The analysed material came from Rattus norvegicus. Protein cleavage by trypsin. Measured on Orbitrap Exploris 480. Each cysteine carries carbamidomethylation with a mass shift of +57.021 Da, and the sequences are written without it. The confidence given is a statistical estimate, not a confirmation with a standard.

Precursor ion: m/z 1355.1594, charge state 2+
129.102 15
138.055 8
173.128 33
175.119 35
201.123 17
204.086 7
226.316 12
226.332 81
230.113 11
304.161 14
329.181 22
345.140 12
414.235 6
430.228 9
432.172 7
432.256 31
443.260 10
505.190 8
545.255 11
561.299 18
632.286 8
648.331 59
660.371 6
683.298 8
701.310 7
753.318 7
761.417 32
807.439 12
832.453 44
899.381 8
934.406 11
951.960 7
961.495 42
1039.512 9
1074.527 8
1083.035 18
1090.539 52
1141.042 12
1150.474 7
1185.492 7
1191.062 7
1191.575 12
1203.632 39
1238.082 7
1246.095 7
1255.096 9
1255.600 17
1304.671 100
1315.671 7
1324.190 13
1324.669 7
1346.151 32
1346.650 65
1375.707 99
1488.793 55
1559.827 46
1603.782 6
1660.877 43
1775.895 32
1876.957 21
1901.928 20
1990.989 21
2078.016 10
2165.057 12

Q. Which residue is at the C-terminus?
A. R (arginine).

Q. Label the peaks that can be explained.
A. 175.119 [y1] | 304.161 [y2] | 432.256 [y3] | 561.299 [y4] | 648.331 [y5] | 761.417 [y6] | 832.453 [y7] | 961.495 [y8] | 1090.539 [y9] | 1203.632 [y10] | 1304.671 [y11] | 1375.707 [y12] | 1488.793 [y13] | 1559.827 [y14] | 1660.877 [y15] | 1775.895 [y16] | 1876.957 [y17] | 1990.989 [y18] | 2078.016 [y19] | 1039.512 [y19^2+] | 2165.057 [y20] | 1083.035 [y20^2+] | 1191.062 [y22^2+] | 1255.096 [y23^2+] | 201.123 [b2] | 329.181 [b3] | 430.228 [b4] | 545.255 [b5] | 632.286 [b6] | 934.406 [b9] | 1074.527 [y20-17^2+] | 1246.095 [y23-18^2+] | 701.310 [b7-18] | 173.128 [a2] | 1346.151 [precursor-18^2+] | 1346.650 [precursor-17^2+] | 230.113 [internal QT] | 345.140 [internal QTD] | 432.172 [internal QTDS] | 1255.600 [y23^2+ iso1]

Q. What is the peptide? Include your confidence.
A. {"SLQTDSSNTDTALATLEEALSEKER": "99%"}

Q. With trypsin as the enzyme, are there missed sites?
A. Missed cleavage count: 1; located after K23.

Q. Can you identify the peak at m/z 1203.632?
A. The ion observed at m/z 1203.632 is y10. It represents the last 10 residues (LEEALSEKER), charge 1+.

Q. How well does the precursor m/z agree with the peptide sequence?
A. Error +2.0 ppm vs. calculated m/z 1355.1567.